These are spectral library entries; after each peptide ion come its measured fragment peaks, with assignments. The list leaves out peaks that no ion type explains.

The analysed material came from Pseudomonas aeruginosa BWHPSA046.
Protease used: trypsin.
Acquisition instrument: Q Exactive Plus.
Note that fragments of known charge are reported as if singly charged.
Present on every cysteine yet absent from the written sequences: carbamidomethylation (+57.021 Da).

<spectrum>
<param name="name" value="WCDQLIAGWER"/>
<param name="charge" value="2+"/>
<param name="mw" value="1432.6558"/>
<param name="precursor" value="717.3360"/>
<mz>159.092 175.119 347.118 490.242 547.270 618.304 731.386 844.467 1087.559 1247.587</mz>
<RelativeIntensity>100 57 11 13 23 59 55 43 53 38</RelativeIntensity>
<ion>"imm. W" "y1" "b2" "y3" "y4" "y5" "y6" "y7" "y9" "y10"</ion>
</spectrum>
P(correct): 0.99

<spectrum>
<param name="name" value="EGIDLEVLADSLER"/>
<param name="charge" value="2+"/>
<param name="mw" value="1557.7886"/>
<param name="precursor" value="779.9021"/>
<mz>175.119 187.072 201.124 215.139 229.120 243.135 282.145 286.141 304.164 397.172 415.184 500.272 504.279 510.257 528.271 619.304 639.303 657.308 690.341 803.425 902.496 1031.539 1144.622 1259.650</mz>
<RelativeIntensity>31 17 12 11 15 9 12 7 5 43 17 7 30 7 6 15 11 7 72 97 82 100 24 50</RelativeIntensity>
<ion>"y1" "b2" "internal SL" "internal LE-CO" "internal ID" "internal LE" "b3-H2O" "internal GID" "y2" "b4-H2O" "b4" "a5" "y4" "b5-H2O" "b5" "y5" "b6-H2O" "b6" "y6" "y7" "y8" "y9" "y10" "y11"</ion>
</spectrum>
P(correct): 0.99

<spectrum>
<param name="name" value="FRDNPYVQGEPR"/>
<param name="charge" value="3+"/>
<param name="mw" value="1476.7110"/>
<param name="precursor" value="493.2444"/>
<mz>102.055 112.087 120.081 136.076 175.119 272.168 285.156 307.139 315.650 458.236 521.759 533.247 586.291 685.360 765.367 793.361</mz>
<RelativeIntensity>17 5 31 40 90 50 12 17 7 45 7 100 60 57 15 23</RelativeIntensity>
<ion>"imm. E" "imm. R-NH3" "imm. F" "imm. Y" "y1" "y2" "internal VQG" "b5-NH3^2" "b5^2" "y4" "y9-NH3^2" "b4" "y5" "y6" "a6" "b6"</ion>
</spectrum>
P(correct): 0.99

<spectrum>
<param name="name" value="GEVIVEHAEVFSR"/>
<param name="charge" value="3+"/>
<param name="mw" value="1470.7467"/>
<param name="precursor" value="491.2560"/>
<mz>102.056 110.072 120.081 159.077 175.119 187.072 423.217 537.274 593.820 637.329 708.368 974.469</mz>
<RelativeIntensity>10 77 79 66 100 33 49 27 32 33 72 48</RelativeIntensity>
<ion>"imm. E" "imm. H" "imm. F" "a2" "y1" "b2" "y7^2" "y9^2" "y10^2" "y5" "y6" "y8"</ion>
</spectrum>
P(correct): 0.99

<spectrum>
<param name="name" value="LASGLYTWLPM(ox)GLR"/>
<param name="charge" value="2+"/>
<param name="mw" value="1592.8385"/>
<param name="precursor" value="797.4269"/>
<mz>136.076 157.134 159.077 159.092 175.119 185.128 198.088 216.098 240.134 245.094 258.145 272.160 301.188 311.172 329.181 414.271 424.254 442.266 451.194 525.315 589.310 638.397 702.393 824.477 874.436 888.478 925.525 989.521 1088.591 1152.588 1258.699 1409.729</mz>
<RelativeIntensity>32 15 3 9 17 25 4 3 5 7 21 10 13 15 24 25 7 8 3 40 100 11 49 42 11 59 59 97 91 93 12 8</RelativeIntensity>
<ion>"imm. Y" "a2" "internal AS" "imm. W" "y1" "b2" "internal ASG-H2O" "internal ASG" "internal SGL-H2O" "internal PM(ox)" "internal SGL" "b3" "a4" "b4-H2O" "b4" "a5" "b5-H2O" "b5" "internal YTW" "y5-CH4SO" "y5" "y6-CH4SO" "y6" "y7-CH4SO" "b8-H2O" "y7" "y8-CH4SO" "y8" "y9-CH4SO" "y9" "y11-CH4SO" "y12"</ion>
</spectrum>
P(correct): 0.99